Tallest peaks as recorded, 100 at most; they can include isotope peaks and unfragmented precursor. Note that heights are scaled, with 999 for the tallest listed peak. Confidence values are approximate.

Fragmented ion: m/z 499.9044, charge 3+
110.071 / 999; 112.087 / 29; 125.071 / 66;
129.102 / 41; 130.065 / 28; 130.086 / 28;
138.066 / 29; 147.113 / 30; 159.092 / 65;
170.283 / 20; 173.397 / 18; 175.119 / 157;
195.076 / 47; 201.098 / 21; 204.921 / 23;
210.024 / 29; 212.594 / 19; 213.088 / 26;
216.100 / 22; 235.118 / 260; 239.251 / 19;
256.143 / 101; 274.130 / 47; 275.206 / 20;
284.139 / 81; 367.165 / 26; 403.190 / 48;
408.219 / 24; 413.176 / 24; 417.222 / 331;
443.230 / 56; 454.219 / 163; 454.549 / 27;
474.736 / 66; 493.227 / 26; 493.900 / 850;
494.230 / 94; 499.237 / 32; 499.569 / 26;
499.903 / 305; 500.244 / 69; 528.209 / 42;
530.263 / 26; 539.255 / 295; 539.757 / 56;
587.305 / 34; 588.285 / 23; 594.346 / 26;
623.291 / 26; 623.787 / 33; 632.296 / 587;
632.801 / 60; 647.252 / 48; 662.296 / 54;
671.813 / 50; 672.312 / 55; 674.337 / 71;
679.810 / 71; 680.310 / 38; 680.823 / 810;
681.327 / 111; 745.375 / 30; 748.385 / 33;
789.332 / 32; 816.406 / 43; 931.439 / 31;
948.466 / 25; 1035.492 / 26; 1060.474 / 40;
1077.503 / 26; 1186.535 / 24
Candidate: HPWEDAASSWRR (firm)
Modifications: none
Molecular formula: C66H92N22O19
Theoretical neutral mass: 1496.6909 Da
Precursor error: +0.3 ppm
Bonds covered: 6 of 11
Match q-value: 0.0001
Residues whose order the peaks leave open: A6-R11
Peaks accounted for: 110.07 [Imm-H], 493.90 [parent-H2O+++], 680.82 [y11++], 632.30 [y10++], 417.22 [y7++], 499.90 [parent+++], 539.26 [y9++], 235.12 [b2+], 454.22 [y11+++], 175.12 [y1+], 681.33 [y11++ 13C], 256.14 [PW-CO internal], 494.23 [parent-H2O+++ 13C], 284.14 [PW internal], 674.34 [y5-NH3+], 474.74 [y8++], 159.09 [Imm-W], 632.80 [y10++ 13C], 539.76 [y9++ 13C], 672.31 [y11-NH3++], 662.30 [b11++], 671.81 [y11-H2O++], 403.19 [b3-H2O+], 647.25 [b5-H2O+], 816.41 [y7-NH3+], 528.21 [PWED internal], 1060.47 [y9-NH3+], 587.31 [y4-NH3+], 623.79 [y10-NH3++], 789.33 [b7-H2O+], 931.44 [y8-NH3+], 745.38 [y6-NH3+], 112.09 [Imm-R-NH3], 454.55 [y11+++ 13C], 623.29 [y10-H2O++], 1077.50 [y9+], 948.47 [y8+], 408.22 [y7-H2O++]

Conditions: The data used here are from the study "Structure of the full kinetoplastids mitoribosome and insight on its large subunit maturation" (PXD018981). Organisms in this study: Leishmania tarentolae and Trypanosoma cruzi cruzi. The digestion used trypsin. Mass spectrometer: Q Exactive.